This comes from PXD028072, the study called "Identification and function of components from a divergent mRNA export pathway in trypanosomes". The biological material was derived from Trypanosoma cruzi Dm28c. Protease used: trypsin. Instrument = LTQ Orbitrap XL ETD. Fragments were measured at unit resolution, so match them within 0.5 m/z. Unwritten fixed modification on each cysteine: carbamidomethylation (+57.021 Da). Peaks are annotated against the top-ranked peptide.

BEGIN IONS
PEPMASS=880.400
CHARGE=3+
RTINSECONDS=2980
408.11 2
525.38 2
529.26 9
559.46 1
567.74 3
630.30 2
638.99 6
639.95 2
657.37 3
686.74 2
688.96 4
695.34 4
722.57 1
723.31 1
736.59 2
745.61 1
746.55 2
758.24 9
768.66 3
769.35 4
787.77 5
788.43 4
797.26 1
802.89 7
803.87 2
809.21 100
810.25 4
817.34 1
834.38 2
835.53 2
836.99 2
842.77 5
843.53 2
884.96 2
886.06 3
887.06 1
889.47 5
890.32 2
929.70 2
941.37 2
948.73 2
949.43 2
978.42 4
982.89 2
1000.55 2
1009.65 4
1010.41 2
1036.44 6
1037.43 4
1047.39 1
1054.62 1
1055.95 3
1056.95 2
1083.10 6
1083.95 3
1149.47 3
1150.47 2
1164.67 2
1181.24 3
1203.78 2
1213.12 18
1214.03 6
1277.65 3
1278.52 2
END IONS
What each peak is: {"529.26": "y4", "657.37": "y5", "758.24": "y6", "889.47": "y7", "1036.44": "y8", "1149.47": "y9", "1277.65": "y10", "688.96": "y11++", "886.06": "y14++", "1009.65": "y16++", "1083.10": "y17++", "1164.67": "y18++", "1213.12": "y19++", "809.21": "y19+++", "1055.95": "b17++", "890.32": "y7 M+1", "1037.43": "y8 M+1", "1150.47": "y9 M+1", "1278.52": "y10 M+1"}
Leading candidate: ITPYM(+15.99)CSPCHVQLFMTQPQER
Probability correct: 99%
Modified residues: oxidation on M5
Molecular formula: C113H175N31O34S4
Calculated monoisotopic mass: 2638.1801 Da
Explained intensity: 62%
Backbone bonds with an ion: 13 of 20
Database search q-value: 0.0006
Measured neutral mass: 2638.178 Da
Stretches of unproven order: I1-T2, C6-S7, P8-H10, P18-R21